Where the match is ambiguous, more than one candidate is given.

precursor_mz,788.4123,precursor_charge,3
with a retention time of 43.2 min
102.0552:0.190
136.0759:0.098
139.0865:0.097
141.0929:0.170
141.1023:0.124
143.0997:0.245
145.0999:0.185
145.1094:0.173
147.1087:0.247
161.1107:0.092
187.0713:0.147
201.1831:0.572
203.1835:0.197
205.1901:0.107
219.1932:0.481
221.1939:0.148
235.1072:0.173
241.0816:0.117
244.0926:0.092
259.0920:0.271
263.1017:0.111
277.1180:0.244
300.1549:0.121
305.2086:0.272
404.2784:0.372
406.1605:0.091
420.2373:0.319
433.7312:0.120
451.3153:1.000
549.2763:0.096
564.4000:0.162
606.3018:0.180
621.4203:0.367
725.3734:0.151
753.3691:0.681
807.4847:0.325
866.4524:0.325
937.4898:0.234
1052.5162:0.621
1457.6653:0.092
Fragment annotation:
Imm-E 102.0552
int. EG 187.0713
int. DF-CO 235.1072
int. EE-H2O 241.0816
int. GEG 244.0926
int. EE 259.0920
int. DF 263.1017
int. FE 277.1180
int. IAD 300.1549
whole tag 305.2086
int. FEE 406.1605
b1+ 420.2373
y1+ 451.3153
b2+ 549.2763
y2+ 564.4000
b3+ 606.3018
y3+ 621.4203
a4+ 725.3734
b4+ 753.3691
y5+ 807.4847
b5+ 866.4524
b6+ 937.4898
b7+ 1052.5162
b10+ 1457.6653
Best candidate: (itraq8)-DEGFIADFEEVGEGIK(itraq8) (99%)
Modified residues: an iTRAQ 8-plex tag on the N-terminus and an iTRAQ 8-plex tag on K16
Elemental formula: C92[13C]14H163N23[15N]2O35
Bonds covered: 12 of 15
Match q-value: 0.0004
Species: Microcystis aeruginosa

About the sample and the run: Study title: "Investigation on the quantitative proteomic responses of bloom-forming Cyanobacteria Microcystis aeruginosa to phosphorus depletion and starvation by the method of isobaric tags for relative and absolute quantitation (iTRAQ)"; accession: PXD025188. Species of origin: Microcystis aeruginosa. Recorded for this sample: strain: FACHB-905; material: cells; medium: BG-11 with varied phosphorus; time: 7 days; mixed conditions: phosphorus 5.4 mg/L (2 replicates), 0.054 mg/L (3 replicates), 0 mg/L (3 replicates); fraction: SCX fraction 5. Proteolysis was carried out with trypsin. The instrument in this experiment was Q Exactive HF; ions were fragmented by HCD.